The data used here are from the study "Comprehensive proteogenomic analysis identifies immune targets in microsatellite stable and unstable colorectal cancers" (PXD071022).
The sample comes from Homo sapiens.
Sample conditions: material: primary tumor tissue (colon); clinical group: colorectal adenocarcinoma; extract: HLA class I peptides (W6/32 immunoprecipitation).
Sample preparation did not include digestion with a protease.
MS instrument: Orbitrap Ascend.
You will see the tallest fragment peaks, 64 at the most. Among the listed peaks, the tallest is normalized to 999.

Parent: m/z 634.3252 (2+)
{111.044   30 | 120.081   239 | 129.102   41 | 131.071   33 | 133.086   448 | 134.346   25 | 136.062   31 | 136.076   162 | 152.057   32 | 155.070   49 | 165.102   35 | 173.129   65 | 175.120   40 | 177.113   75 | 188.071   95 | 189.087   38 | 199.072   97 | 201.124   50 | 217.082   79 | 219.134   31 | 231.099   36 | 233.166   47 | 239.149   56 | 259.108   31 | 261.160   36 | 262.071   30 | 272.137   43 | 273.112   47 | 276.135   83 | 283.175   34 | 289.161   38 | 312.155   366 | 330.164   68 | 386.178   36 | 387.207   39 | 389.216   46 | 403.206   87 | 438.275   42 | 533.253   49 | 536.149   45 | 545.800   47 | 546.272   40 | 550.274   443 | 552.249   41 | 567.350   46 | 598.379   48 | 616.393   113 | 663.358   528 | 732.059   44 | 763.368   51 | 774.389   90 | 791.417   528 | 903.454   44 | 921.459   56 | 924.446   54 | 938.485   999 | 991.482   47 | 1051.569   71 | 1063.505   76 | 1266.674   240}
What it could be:
#1 DTIFQIFNNR (0.99)
Mods: none
Elemental formula: C57H86N16O17
Calculated mass: 1266.6357 Da
Error: +0.1 ppm
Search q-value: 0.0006
Precursor neutral mass: 1266.636 Da
Assigned peaks:
175.120 y1 +R
289.161 y2 +N
403.206 y3 +N
550.274 y4 +F
663.358 y5 +I
791.417 y6 +Q
938.485 y7 +F
1051.569 y8 +I
217.082 b2 +DT
330.164 b3 +I
272.137 y2-NH3
386.178 y3-NH3
533.253 y4-NH3
774.389 y6-NH3
921.459 y7-NH3
199.072 b2-H2O
312.155 b3-H2O
189.087 a2
233.166 int. IF-CO
261.160 int. IF
276.135 int. FQ
389.216 int. IFQ
120.081 Imm-F